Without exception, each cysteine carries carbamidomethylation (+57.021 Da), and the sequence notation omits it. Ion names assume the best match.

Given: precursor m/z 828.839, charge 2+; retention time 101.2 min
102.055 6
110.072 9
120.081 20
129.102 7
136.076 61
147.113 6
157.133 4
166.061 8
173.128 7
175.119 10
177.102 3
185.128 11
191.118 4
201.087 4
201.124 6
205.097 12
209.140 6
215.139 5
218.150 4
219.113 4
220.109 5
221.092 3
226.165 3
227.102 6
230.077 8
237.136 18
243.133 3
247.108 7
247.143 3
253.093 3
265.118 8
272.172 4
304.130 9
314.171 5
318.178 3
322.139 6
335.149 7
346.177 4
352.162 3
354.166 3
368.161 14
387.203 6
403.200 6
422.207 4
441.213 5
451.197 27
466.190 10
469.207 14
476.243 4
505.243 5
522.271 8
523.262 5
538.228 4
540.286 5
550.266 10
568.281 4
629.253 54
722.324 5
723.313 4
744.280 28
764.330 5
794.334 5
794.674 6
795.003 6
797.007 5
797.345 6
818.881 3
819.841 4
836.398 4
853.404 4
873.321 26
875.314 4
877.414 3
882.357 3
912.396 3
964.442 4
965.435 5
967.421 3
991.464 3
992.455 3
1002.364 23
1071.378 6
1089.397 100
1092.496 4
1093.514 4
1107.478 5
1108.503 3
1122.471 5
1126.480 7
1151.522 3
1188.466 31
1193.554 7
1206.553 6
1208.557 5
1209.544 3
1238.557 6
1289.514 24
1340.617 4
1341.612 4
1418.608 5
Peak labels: 102.055 [immonium E], 120.081 [immonium F], 136.076 [immonium Y], 173.128 [internal TV-CO], 175.119 [y1], 177.102 [a2], 201.124 [internal TV], 205.097 [b2], 221.092 [internal GY], 247.108 [internal YT-H2O], 265.118 [internal YT], 304.130 [internal GYT-H2O], 322.139 [internal GYT], 335.149 [y2], 368.161 [b3], 441.213 [a4], 451.197 [b4-H2O], 466.190 [y3], 469.207 [b4], 540.286 [a5], 550.266 [b5-H2O], 568.281 [b5], 629.253 [y4], 744.280 [y5], 873.321 [y6], 1002.364 [y7], 1071.378 [y8-H2O], 1089.397 [y8], 1188.466 [y9], 1289.514 [y10]
Best candidate: FGYTVSEEN(deam)YMCR
Confidence in the match: very strong, 99%
PTMs: deamidation on N9; Theoretical neutral mass: 1655.6596 Da; Cleavages seen: 11 of 12; From protein: Glucosamine 6-phosphate N-acetyltransferase (GNPNAT1, Q96EK6); Position in protein: 168-180; Measured neutral mass: 1655.663 Da; Order taken from the database: F1-G2

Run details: Material from Homo sapiens was analysed. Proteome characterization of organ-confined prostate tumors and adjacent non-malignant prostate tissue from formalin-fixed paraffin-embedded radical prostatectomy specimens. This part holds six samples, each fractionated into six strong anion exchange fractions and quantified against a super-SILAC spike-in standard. Sample details: material: prostate tissue, FFPE radical prostatectomy; extract: whole cell protein extract, FASP digest; method: super-SILAC spike-in, SAX fractionation, Q Exactive. Digestion was done with trypsin. MS/MS fragmentation: HCD.